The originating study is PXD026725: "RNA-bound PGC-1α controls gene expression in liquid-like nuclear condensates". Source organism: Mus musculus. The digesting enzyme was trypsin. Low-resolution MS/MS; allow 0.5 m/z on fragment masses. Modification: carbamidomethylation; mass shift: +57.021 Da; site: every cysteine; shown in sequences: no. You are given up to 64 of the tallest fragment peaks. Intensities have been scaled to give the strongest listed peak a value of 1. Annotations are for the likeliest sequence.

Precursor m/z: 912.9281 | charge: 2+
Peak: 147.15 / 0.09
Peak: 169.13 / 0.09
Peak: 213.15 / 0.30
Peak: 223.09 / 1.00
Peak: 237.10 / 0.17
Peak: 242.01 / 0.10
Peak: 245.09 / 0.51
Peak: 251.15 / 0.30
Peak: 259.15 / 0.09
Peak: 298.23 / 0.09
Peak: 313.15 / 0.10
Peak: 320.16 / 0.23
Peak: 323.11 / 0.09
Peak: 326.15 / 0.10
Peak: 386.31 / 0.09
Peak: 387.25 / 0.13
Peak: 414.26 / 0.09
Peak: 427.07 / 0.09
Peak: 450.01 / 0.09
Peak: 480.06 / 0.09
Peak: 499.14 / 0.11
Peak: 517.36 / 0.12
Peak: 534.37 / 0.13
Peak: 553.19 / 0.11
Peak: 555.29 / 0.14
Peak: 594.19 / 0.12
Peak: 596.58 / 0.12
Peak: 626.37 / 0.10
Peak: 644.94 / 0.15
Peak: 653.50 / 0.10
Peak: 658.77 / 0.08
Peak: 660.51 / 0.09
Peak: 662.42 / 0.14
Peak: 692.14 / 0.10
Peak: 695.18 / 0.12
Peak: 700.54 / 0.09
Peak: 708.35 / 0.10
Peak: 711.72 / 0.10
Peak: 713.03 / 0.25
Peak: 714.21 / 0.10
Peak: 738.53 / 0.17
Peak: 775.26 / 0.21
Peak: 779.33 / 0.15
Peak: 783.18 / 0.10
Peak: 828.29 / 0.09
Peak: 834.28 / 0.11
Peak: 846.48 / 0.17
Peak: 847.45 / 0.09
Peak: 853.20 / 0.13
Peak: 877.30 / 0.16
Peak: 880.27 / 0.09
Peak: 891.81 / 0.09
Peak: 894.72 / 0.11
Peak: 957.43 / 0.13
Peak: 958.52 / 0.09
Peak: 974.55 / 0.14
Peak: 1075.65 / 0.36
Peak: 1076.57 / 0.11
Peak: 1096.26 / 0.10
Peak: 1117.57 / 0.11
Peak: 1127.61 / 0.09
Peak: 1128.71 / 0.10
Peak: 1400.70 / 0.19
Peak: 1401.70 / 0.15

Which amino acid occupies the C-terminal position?
Lysine, K.

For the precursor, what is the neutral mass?
1823.842 Da [(m/z − 1.00728) × 2].

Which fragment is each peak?
147.15 y1, 534.37 y4, 662.42 y5, 775.26 y6, 846.48 y7, 974.55 y8, 1075.65 y9, 1400.70 y12, 251.15 b2, 259.15 y2-NH3, 387.25 y3-H2O, 517.36 y4-NH3, 320.16 b3-H2O, 223.09 a2, 847.45 y7 isotope, 1076.57 y9 isotope, 1401.70 y12 isotope

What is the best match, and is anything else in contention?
{"SYSSPDITQALQEEEK": "confident, 99%"}

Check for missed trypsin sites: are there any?
It has none.

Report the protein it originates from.
Ubiquitin carboxyl-terminal hydrolase 8 (Usp8, Q80U87), residues 678 to 693.

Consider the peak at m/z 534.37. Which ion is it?
mz=534.37; ion=y4; description=the last 4 residues (EEEK), charge 1+

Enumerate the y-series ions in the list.
y1, y4, y5, y6, y7, y8, y9 and y12.